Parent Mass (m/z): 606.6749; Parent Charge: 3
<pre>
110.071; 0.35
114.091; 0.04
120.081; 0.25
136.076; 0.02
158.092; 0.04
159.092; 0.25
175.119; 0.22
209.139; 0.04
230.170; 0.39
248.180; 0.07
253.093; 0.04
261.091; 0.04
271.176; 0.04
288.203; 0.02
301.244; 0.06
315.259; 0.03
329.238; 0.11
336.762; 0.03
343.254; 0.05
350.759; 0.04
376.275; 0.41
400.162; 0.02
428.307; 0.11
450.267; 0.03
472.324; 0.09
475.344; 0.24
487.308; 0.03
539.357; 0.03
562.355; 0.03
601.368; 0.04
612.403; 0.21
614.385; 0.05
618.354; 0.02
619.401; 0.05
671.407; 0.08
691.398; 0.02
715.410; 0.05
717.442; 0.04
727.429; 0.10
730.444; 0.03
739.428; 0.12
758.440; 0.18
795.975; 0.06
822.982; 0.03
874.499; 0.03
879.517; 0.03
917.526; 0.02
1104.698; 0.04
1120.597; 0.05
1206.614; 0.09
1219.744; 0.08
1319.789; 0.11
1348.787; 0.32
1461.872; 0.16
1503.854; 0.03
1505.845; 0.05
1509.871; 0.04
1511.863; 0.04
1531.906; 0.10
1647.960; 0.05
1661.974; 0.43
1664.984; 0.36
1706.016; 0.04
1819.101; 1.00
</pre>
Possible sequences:
1. (tmt)-VVWGSWFDHVK(tmt), 0.99
Mods: a TMT 6/10/11-plex tag on the N-terminus and a TMT 6/10/11-plex tag on K11
Molecular formula: C83[13C]8H130N18[15N]2O19
Theoretical neutral mass: 1817.0030 Da
Mass error: -0.1 ppm
Share of listed intensity explained: 41%
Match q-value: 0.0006
Taxon: Homo sapiens
Labelled peaks:
376.275 y1
475.344 y2
612.403 y3
727.429 y4
874.499 y5
329.238 b1
428.307 b2
614.385 b3
671.407 b4
758.440 b5
1206.614 b8
301.244 a1
730.444 a5
400.162 internal FDH
110.071 immonium H
120.081 immonium F
159.092 immonium W
230.170 tag ion

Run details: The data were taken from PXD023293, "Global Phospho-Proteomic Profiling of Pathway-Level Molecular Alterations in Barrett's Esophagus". The sample derives from Homo sapiens. Sample details: material: esophageal biopsy; multiplexed: Barrett's esophagus, paired adjacent normal and non-Barrett's control biopsies. Digestion protease: trypsin. Mass spectrometer: Q Exactive HF-X. The peak lists were processed by MaxQuant, which moves fragments of known charge to their 1+ m/z.